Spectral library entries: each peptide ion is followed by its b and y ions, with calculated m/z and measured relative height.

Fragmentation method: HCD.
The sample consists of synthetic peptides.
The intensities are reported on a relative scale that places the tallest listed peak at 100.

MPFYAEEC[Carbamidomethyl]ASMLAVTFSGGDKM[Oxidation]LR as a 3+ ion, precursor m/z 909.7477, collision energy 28
175.119 <19%> (y1)
229.101 <20%> (b2)
376.169 <79%> (b3)
513.755 <21%> (y9²⁺)
539.232 <28%> (b4)
563.333 <23%> (y4)
564.279 <34%> (y10²⁺)
613.814 <30%> (y11²⁺)
792.403 <26%> (y7)
814.910 <24%> (y15²⁺)
850.429 <19%> (y16²⁺)
879.435 <63%> (y8)
930.444 <42%> (y17²⁺)
994.966 <42%> (y18²⁺)
1026.504 <62%> (y9)
1059.487 <63%> (y19²⁺)
1095.005 <61%> (y20²⁺)
1127.551 <100%> (y10)
1176.537 <33%> (y21²⁺)
1186.454 <20%> (b10)
1226.620 <55%> (y11)
1250.071 <28%> (y22²⁺)
1297.657 <33%> (y12)
1317.495 <24%> (b11)
1410.741 <18%> (y13)

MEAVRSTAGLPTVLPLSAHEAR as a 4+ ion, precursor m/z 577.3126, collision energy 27
175.119 <4%> (y1)
246.156 <4%> (y2)
261.090 <10%> (b2)
430.910 <100%> (y12³⁺)
440.735 <29%> (y8²⁺)
452.221 <6%> (b9²⁺)
468.605 <4%> (y13³⁺)
497.277 <17%> (y9²⁺)
508.763 <7%> (b10²⁺)
512.258 <8%> (y4)
546.812 <12%> (y10²⁺)
587.297 <4%> (b5)
597.336 <11%> (y11²⁺)
607.814 <5%> (b12²⁺)
645.862 <61%> (y12²⁺)
670.327 <12%> (y6)
682.720 <12%> (y20³⁺)
713.890 <4%> (b14²⁺)
783.411 <8%> (y7)
846.414 <7%> (b8)
880.464 <73%> (y8)
903.435 <41%> (b9)
993.548 <9%> (y9)
1016.519 <48%> (b10)

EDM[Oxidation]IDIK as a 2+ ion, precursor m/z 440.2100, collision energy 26
147.113 <54%> (y1)
245.077 <3%> (b2)
260.197 <100%> (y2)
318.175 <8%> (y5²⁺)
375.224 <59%> (y3)
375.689 <4%> (y6²⁺)
392.112 <8%> (b3)
488.308 <33%> (y4)
635.343 <17%> (y5)
750.370 <7%> (y6)

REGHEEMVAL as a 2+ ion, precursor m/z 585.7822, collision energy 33
132.102 <10%> (y1)
203.139 <9%> (y2)
305.141 <9%> (b5²⁺)
369.662 <100%> (b6²⁺)
435.182 <68%> (b7²⁺)
480.231 <6%> (b4)
484.716 <14%> (b8²⁺)
520.235 <2%> (b9²⁺)
609.274 <3%> (b5)
738.317 <17%> (b6)
869.357 <26%> (b7)
968.425 <8%> (b8)
1039.463 <4%> (b9)

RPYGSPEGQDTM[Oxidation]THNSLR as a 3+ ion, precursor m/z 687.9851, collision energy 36
175.119 <50%> (y1)
254.161 <24%> (b2)
313.672 <31%> (y5²⁺)
375.235 <31%> (y3)
474.246 <18%> (b4)
489.278 <78%> (y4)
561.278 <100%> (b5)
626.337 <66%> (y5)
727.385 <65%> (y6)
787.373 <67%> (b7)
844.395 <56%> (b8)
874.420 <19%> (y7)
972.453 <26%> (b9)
1087.480 <55%> (b10)
1090.495 <21%> (y9)

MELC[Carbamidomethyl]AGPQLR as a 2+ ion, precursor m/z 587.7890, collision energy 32
175.119 <13%> (y1)
261.090 <100%> (b2)
288.203 <6%> (y2)
374.174 <18%> (b3)
401.205 <13%> (y7²⁺)
457.747 <9%> (y8²⁺)
513.314 <24%> (y4)
534.205 <2%> (b4)
570.336 <70%> (y5)
641.373 <89%> (y6)
801.404 <94%> (y7)
914.488 <79%> (y8)
1043.530 <15%> (y9)

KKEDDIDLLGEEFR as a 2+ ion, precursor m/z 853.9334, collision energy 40
175.119 <98%> (y1)
257.197 <15%> (b2)
322.187 <59%> (y2)
386.240 <8%> (b3)
451.230 <22%> (y3)
501.267 <7%> (b4)
580.273 <7%> (y4)
616.294 <8%> (b5)
637.294 <40%> (y5)
729.378 <6%> (b6)
750.378 <35%> (y6)
844.405 <4%> (b7)
863.462 <100%> (y7)
957.489 <5%> (b8)
978.489 <46%> (y8)
1091.573 <34%> (y9)
1206.600 <23%> (y10)
1321.627 <16%> (y11)
1450.670 <18%> (y12)

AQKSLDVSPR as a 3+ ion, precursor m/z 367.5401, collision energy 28
136.589 <3%> (y2²⁺)
175.119 <29%> (y1)
180.106 <7%> (y3²⁺)
200.103 <18%> (b2)
229.640 <4%> (y4²⁺)
272.172 <54%> (y2)
322.174 <8%> (b6²⁺)
328.198 <6%> (b3)
359.204 <100%> (y3)
415.224 <5%> (b8²⁺)
415.230 <5%> (b4)
451.259 <33%> (y8²⁺)
458.272 <54%> (y4)
573.299 <40%> (y5)
643.341 <27%> (b6)
686.383 <13%> (y6)
773.415 <27%> (y7)

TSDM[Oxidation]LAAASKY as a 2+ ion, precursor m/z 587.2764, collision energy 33
182.081 <34%> (y1)
189.087 <46%> (b2)
304.114 <44%> (b3)
310.176 <67%> (y2)
397.208 <59%> (y3)
435.723 <7%> (y8²⁺)
451.149 <28%> (b4)
468.245 <52%> (y4)
539.282 <70%> (y5)
564.233 <10%> (b5)
610.320 <100%> (y6)
635.271 <10%> (b6)
706.308 <8%> (b7)
723.404 <62%> (y7)
870.439 <19%> (y8)
985.466 <40%> (y9)
1072.498 <12%> (y10)

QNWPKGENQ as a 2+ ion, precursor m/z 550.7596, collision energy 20
147.076 <18%> (y1)
243.109 <30%> (b2)
261.119 <11%> (y2)
336.669 <3%> (y6²⁺)
429.188 <27%> (b3)
429.709 <8%> (y7²⁺)
447.183 <3%> (y4)
477.725 <5%> (b8²⁺)
486.730 <5%> (y8²⁺)
575.278 <5%> (y5)
672.331 <100%> (y6)
840.400 <7%> (b7)
858.410 <30%> (y7)
954.443 <11%> (b8)
972.453 <4%> (y8)

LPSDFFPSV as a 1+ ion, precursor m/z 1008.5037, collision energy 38
118.086 <2%> (y1)
205.118 <31%> (y2)
211.144 <31%> (b2)
298.176 <15%> (b3)
302.171 <96%> (y3)
413.203 <100%> (b4)
449.239 <15%> (y4)
560.271 <26%> (b5)
707.340 <3%> (b6)

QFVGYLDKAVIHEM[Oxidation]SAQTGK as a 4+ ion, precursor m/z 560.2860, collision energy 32
147.113 <17%> (y1)
204.134 <15%> (y2)
276.134 <2%> (b2)
305.182 <12%> (y3)
433.241 <4%> (y4)
472.582 <8%> (y13³⁺)
502.727 <17%> (y9²⁺)
504.278 <2%> (y5)
510.924 <7%> (y14³⁺)
548.619 <19%> (y15³⁺)
559.269 <9%> (y10²⁺)
591.310 <13%> (y6)
602.635 <2%> (b16³⁺)
602.973 <15%> (y16³⁺)
608.803 <9%> (y11²⁺)
621.980 <100%> (y17³⁺)
644.322 <31%> (y12²⁺)
645.321 <7%> (b17³⁺)
655.003 <37%> (y18³⁺)
704.026 <6%> (y19³⁺)
708.369 <16%> (y13²⁺)
708.372 <16%> (b6)
738.345 <7%> (y7)
765.883 <26%> (y14²⁺)
822.425 <16%> (y15²⁺)
867.388 <11%> (y8)
932.467 <7%> (y17²⁺)
1004.447 <9%> (y9)
1117.531 <4%> (y10)
1216.599 <2%> (y11)